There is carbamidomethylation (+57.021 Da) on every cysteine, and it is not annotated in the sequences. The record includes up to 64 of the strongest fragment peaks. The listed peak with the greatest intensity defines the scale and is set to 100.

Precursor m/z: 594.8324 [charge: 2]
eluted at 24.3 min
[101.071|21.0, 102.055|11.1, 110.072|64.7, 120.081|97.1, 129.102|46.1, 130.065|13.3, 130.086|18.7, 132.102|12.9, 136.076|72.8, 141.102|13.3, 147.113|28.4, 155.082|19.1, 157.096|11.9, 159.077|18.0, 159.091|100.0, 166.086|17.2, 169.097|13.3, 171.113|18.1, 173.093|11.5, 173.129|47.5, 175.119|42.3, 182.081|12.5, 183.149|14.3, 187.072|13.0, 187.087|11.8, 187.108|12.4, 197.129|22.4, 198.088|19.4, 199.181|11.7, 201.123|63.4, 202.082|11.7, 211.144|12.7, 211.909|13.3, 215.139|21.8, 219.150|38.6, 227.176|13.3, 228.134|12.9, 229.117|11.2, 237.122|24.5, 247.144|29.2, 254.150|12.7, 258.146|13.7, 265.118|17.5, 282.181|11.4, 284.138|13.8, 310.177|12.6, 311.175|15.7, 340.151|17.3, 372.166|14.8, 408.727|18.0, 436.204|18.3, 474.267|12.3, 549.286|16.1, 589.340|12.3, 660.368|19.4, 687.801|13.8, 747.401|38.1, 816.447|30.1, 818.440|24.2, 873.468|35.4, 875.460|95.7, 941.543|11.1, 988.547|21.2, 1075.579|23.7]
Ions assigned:
a2: 173.129
y1: 175.119
b2: 201.123
int SIG: 258.146
y4: 474.267
y6: 660.368
y7: 747.401
y8: 818.440
y9: 875.460
y10: 988.547
y11: 1075.579
Plausible peptides: {"ISIGASSVIADR": 0.99}
PTMs: none | Chemical formula: C50H89N15O18 | Intensity explained: 25% | Backbone bonds with an ion: 8 of 11 | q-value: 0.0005 | Protein: C-1-tetrahydrofolate synthase, cytoplasmic (ADE3, P07245) | Protein positions: 647-658 | Species: Saccharomyces cerevisiae

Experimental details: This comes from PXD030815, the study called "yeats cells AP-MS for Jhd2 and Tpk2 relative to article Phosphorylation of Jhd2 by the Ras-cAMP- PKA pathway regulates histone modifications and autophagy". The sample analysed here came from Saccharomyces cerevisiae. Sample details: material: affinity-purified protein complexes from cell lysate; medium: YPD rich medium; time: grown to OD600 1.0; extract: anti-FLAG or IgG bead affinity purification, on-bead trypsin digest. Proteins were subjected to digestion with trypsin. The fragmentation method was HCD, and the measurements were made on Q Exactive HF.